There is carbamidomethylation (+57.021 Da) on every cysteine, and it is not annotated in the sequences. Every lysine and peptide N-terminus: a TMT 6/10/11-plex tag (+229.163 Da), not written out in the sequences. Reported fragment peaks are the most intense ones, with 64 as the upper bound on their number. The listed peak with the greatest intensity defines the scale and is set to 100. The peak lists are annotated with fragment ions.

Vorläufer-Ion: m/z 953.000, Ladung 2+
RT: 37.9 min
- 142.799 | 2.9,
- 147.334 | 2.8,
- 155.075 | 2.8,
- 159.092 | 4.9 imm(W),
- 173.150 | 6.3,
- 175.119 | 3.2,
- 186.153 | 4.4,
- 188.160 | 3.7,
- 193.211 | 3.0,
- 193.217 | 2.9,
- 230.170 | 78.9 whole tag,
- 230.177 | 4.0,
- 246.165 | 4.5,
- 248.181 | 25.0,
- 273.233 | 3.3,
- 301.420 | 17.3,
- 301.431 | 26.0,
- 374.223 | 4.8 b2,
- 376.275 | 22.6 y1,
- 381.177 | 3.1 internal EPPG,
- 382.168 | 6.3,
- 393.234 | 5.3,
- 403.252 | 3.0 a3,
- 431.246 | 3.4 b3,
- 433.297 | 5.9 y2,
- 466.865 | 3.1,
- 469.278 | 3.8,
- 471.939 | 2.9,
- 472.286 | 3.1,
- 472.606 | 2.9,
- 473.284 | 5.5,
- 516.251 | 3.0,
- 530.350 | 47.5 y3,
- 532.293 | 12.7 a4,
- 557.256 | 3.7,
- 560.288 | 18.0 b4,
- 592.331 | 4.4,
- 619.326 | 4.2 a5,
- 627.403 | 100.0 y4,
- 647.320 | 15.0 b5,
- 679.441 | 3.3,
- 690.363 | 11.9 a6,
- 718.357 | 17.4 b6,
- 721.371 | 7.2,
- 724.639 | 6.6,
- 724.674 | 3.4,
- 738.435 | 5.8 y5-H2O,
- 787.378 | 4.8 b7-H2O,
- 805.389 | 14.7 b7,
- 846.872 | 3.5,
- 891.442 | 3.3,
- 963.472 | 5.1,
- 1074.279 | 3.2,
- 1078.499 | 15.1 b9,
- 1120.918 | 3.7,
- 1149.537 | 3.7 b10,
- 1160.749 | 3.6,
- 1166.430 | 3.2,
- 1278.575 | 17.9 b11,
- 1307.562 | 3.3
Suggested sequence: GSGESASWSAEPPGK [fairly confident, 90%]
Modified residues: only the fixed ones | Explained intensity: 67% | Bond coverage: 12 of 14 | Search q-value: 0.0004 | Neutral mass: 1903.985 Da | Order not shown by the fragments: G1-S2, W8-S9

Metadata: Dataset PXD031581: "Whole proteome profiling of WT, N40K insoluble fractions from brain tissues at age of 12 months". This one is from Mus musculus. Sample conditions: run type: fraction series; material: hippocampus; time: 12 months of age; extract: RIPA-insoluble fraction (8 M urea, 2% SDS); tmt mix: wild type and N40K transgenic; fraction: 34. Protease for the digest: trypsin. Note that the data were acquired on Q Exactive HF with HCD fragmentation.